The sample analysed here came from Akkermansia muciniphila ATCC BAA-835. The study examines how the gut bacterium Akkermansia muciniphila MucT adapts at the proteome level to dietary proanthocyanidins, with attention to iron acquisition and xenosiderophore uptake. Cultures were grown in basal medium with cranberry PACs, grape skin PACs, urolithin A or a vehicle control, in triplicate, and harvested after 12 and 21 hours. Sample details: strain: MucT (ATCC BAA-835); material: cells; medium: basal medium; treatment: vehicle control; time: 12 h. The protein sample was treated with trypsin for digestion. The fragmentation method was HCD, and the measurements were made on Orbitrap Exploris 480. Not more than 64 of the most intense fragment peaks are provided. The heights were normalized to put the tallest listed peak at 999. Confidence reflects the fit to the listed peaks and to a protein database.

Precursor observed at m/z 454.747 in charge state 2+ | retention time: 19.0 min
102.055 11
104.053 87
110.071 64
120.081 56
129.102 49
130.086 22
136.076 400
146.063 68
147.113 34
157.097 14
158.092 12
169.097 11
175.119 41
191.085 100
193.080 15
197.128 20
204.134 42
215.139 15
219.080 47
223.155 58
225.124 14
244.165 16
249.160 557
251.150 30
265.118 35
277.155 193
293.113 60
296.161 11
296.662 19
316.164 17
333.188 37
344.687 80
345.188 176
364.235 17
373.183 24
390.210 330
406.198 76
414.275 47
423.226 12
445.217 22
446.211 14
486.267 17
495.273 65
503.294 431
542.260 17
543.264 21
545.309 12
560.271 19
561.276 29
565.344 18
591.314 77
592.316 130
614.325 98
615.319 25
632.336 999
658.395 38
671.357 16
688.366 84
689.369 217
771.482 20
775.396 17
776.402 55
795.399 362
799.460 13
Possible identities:
1) LYELGGTR [0.99]
Chemical formula: C40H65N11O13 | Theoretical neutral mass: 907.4763 Da | Explained intensity: 65% | Bond coverage: 6 of 7 | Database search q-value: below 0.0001 | Source protein: NADH-quinone oxidoreductase subunit I (nuoI, B2ULY5) | Observed mass: 907.479 Da | Residues the ladder does not order: G6-T7
Interpreted peaks: 632.34: y6 | 249.16: a2 | 503.29: y5 | 136.08: imm(Y) | 795.40: y7 | 390.21: y4 | 277.16: b2 | 614.33: y6-H2O | 406.20: b3 | 293.11: int YE | 175.12: y1 | 333.19: y3 | 265.12: int YE-CO | 615.32: b6-H2O | 373.18: y4-NH3 | 316.16: y3-NH3 | 486.27: y5-NH3 | 158.09: y1-NH3 | 102.06: imm(E)
Further peaks fit a co-eluting peptide: HILMPIGK (2+), giving 147.11: y1 | 204.13: y2 | 251.15: b2 | 364.24: b3 | 495.27: b4 | 545.31: y5 | 658.40: y6 | 771.48: y7